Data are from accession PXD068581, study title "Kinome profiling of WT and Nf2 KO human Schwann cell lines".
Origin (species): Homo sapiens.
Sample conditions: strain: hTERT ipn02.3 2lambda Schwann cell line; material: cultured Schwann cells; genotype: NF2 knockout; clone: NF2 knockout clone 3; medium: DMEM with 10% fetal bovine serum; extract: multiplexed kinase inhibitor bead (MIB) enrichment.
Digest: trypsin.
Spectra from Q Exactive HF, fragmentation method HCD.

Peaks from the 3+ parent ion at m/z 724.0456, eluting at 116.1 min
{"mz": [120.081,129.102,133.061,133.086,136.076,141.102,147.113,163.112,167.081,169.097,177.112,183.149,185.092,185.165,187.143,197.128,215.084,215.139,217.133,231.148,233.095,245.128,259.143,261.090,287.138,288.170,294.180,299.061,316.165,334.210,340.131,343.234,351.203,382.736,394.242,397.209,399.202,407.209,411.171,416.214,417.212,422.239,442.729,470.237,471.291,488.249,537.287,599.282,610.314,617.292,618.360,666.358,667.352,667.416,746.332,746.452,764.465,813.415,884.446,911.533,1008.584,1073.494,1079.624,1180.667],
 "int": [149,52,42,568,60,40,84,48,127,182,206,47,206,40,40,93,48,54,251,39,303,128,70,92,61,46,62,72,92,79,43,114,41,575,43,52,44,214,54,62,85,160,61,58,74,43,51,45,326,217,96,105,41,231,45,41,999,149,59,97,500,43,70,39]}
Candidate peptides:
  EMPAFTAELTAPFPPVGAPVK: very high
Mods: none; Precursor error: -1.4 ppm; Share of listed intensity explained: 62%; Cleavages seen: 10 of 20; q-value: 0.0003; Organism: Homo sapiens; Observed mass: 2169.115 Da; Cleavage: one end was not made by the enzyme
Fragment matches:
- 147.11: y1
- 343.23: y3
- 471.29: y5
- 667.42: y7
- 334.21: y7^2+
- 764.47: y8
- 382.74: y8^2+
- 911.53: y9
- 1008.58: y10
- 1079.62: y11
- 1180.67: y12
- 261.09: b2
- 129.10: y1-H2O
- 340.13: b3-H2O
- 411.17: b4-H2O
- 1073.49: b10-H2O
- 233.10: a2
- 141.10: PA-CO internal
- 169.10: PA internal
- 187.14: LT-CO internal
- 197.13: PV internal
- 215.14: LT internal
- 217.13: PF-CO internal
- 245.13: PF internal
- 294.18: PPV internal
- 316.17: PAF internal
- 351.20: PPVG internal
- 417.21: PAFT internal
- 422.24: PPVGA internal
- 488.25: PAFTA internal
- 617.29: PAFTAE internal
- 120.08: F immonium